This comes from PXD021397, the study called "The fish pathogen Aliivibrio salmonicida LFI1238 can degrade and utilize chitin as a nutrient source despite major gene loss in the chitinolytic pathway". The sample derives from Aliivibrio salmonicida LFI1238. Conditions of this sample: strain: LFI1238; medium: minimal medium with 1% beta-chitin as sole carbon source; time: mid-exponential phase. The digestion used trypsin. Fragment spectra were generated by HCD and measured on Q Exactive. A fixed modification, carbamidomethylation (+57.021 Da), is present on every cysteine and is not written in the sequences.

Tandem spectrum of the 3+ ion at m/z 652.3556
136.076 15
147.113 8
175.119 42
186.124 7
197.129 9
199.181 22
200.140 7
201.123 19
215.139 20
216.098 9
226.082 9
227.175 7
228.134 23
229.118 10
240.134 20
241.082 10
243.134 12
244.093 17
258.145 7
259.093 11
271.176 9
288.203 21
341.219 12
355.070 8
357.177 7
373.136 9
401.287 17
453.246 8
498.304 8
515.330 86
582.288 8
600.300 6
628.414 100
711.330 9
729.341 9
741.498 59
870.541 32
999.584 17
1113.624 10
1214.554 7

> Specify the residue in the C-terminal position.
R = arginine.

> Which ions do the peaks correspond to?
175.12 -> y1, 288.20 -> y2, 401.29 -> y3, 515.33 -> y4, 628.41 -> y5, 741.50 -> y6, 870.54 -> y7, 999.58 -> y8, 1113.62 -> y9, 258.15 -> b2, 600.30 -> b5, 729.34 -> b6, 1214.55 -> b10, 271.18 -> y2-NH3, 498.30 -> y4-NH3, 240.13 -> b2-H2O, 453.25 -> b4-H2O, 582.29 -> b5-H2O, 711.33 -> b6-H2O, 199.18 -> int LL-CO, 200.14 -> int LN-CO, 201.12 -> int VE-CO, 215.14 -> int EL-CO, 216.10 -> int NE-CO, 226.08 -> int NE-H2O, 227.18 -> int LL, 228.13 -> int LN, 229.12 -> int VE, 241.08 -> int EE-H2O, 243.13 -> int EL, 244.09 -> int NE, 259.09 -> int EE, 341.22 -> int LLN, 357.18 -> int ELN, 373.14 -> int NEE

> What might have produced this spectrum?
EKNVEELNEELLNLLR
Confidence: 0.99
Close rivals: -